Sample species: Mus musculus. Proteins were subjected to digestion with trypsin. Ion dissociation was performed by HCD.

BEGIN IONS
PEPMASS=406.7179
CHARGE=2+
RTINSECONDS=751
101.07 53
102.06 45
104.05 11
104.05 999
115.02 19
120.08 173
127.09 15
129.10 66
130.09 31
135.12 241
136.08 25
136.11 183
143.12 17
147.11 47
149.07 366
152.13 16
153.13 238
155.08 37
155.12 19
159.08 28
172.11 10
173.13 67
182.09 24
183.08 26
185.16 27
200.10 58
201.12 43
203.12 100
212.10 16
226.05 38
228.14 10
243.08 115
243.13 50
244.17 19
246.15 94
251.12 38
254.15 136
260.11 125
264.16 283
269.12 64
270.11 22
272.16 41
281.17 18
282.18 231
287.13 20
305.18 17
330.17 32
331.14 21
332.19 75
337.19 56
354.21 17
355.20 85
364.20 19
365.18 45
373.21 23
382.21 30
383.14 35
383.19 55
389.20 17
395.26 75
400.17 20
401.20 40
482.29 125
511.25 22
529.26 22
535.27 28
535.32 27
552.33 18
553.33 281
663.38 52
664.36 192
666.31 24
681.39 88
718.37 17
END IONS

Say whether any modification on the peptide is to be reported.
Yes (a heavy SILAC label on K7).

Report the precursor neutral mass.
Using (m/z − 1.00728) × 2, the mass is 811.421 Da.

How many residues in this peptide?
Number of residues: 7.

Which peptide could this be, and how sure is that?
1) MQASIEK[Label:13C(6)] | confident, 99%

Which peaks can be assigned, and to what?
y1 153.13; y2 282.18; y3 395.26; y4 482.29; y5 553.33; y6 681.39; b2 260.11; b3 331.14; y1-H2O 135.12; y1-NH3 136.11; y2-H2O 264.16; y5-H2O 535.32; y6-H2O 663.38; y6-NH3 664.36; y6-H2O^2 332.19; b2-NH3 243.08; b4-H2O 400.17; int. AS 159.08; int. QA-CO 172.11; int. SI-CO 173.13; int. QA 200.10; int. SI 201.12; int. IE 243.13; int. ASI-H2O 254.15; int. QAS-H2O 269.12; int. ASI 272.16; int. QAS 287.13; int. SIE 330.17; int. ASIE 401.20; immonium Q 101.07; immonium E 102.06; immonium M 104.05

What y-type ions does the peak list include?
y1, y2, y3, y4, y5 and y6.